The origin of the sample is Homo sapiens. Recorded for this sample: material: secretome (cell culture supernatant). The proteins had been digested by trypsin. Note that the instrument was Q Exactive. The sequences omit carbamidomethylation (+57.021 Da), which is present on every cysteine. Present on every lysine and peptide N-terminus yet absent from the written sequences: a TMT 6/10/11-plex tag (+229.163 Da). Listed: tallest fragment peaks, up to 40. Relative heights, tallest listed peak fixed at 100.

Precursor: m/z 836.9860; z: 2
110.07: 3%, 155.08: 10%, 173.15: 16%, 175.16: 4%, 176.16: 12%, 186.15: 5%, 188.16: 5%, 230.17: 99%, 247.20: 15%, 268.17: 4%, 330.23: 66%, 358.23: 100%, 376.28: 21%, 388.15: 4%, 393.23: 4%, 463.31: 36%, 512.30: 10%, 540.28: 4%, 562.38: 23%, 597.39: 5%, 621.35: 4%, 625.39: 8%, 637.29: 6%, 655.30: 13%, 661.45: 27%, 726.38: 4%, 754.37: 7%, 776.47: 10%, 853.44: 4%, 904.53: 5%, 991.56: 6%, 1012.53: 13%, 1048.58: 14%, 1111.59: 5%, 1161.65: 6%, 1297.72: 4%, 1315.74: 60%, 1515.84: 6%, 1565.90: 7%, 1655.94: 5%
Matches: {"QPGLGSQDVVSK": "high"}
Mods: only the fixed ones
Theoretical neutral mass: 1671.9561 Da
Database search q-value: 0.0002
From protein: Myosin light chain kinase, smooth muscle (MYLK, Q15746)
Protein's organism: Homo sapiens
Precursor neutral mass: 1671.957 Da
Peak identities: 155.08 = int. PG, 230.17 = tag ion, 268.17 = int. PGL, 330.23 = a1, 358.23 = b1, 376.28 = y1, 388.15 = int. GSQD, 463.31 = y2, 512.30 = b3, 540.28 = int. PGLGSQ, 562.38 = y3, 597.39 = a4, 625.39 = b4, 661.45 = y4, 776.47 = y5, 904.53 = y6, 991.56 = y7, 1012.53 = b8, 1048.58 = y8, 1111.59 = b9, 1297.72 = y11-H2O, 1315.74 = y11